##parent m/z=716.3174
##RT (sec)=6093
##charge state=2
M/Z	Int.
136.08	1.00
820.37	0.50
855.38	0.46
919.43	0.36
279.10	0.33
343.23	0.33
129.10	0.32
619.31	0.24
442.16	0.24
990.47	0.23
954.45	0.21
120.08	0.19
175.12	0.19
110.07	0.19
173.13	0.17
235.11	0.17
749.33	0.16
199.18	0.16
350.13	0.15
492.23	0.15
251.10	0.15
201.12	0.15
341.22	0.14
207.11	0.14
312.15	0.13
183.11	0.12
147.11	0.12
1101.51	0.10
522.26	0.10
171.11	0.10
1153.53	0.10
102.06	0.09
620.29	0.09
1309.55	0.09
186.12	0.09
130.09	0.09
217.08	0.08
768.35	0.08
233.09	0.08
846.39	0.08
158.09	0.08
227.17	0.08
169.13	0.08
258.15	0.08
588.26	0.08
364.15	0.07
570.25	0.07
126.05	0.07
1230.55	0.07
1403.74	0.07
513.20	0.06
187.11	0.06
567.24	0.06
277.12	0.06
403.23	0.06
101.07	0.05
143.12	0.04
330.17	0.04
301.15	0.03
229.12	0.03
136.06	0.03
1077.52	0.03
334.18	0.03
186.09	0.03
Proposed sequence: YDYAVAEQC(mmts)PVK
Confidence in the match: 99%
Mods: methylthio (MMTS) blocking on C9
Elemental formula: C63H94N14O20S2
Precursor error: -0.5 ppm
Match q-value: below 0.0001
Source protein: Cytochrome b-c1 complex subunit 2, mitochondrial (QCR2, P07257)
Position in protein: 129-140
Precursor neutral mass: 1430.620 Da
Fragment assignments: [(147.11, "y1"), (343.23, "y3"), (492.23, "y4"), (620.29, "y5"), (749.33, "y6"), (820.37, "y7"), (919.43, "y8"), (990.47, "y9"), (1153.53, "y10"), (279.10, "b2"), (442.16, "b3"), (513.20, "b4"), (129.10, "y1-H2O"), (130.09, "y1-NH3"), (251.10, "a2"), (143.12, "int AV-CO"), (171.11, "int AV"), (207.11, "int YA-CO"), (235.11, "int YA"), (334.18, "int YAV"), (350.13, "int DYA"), (101.07, "imm(Q)"), (102.06, "imm(E)"), (136.08, "imm(Y)")]
Looks chimeric with: LSEFVSSYDLDR (2+, m/z 715.84): y1 175.12, b2 201.12, b3 330.17, y3 403.23, y6 768.35, y7 855.38, y8 954.45

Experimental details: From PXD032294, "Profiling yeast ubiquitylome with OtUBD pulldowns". The sample derives from Saccharomyces cerevisiae. The study tests an affinity resin built from a high-affinity ubiquitin-binding domain (OtUBD) for enriching ubiquitylated proteins from budding yeast lysates. One experiment compares OtUBD resin with a control resin under native and denaturing lysis. A second compares OtUBD-enriched ubiquitylomes of wild-type yeast with E3 ligase deletion strains (bre1Δ, pib1Δ) by label-free quantitation. Sample details: material: whole cell lysate, affinity pulldown eluate; medium: YPD; time: mid-exponential phase. Protein cleavage by trypsin. Measurements were performed with Q Exactive as the instrument.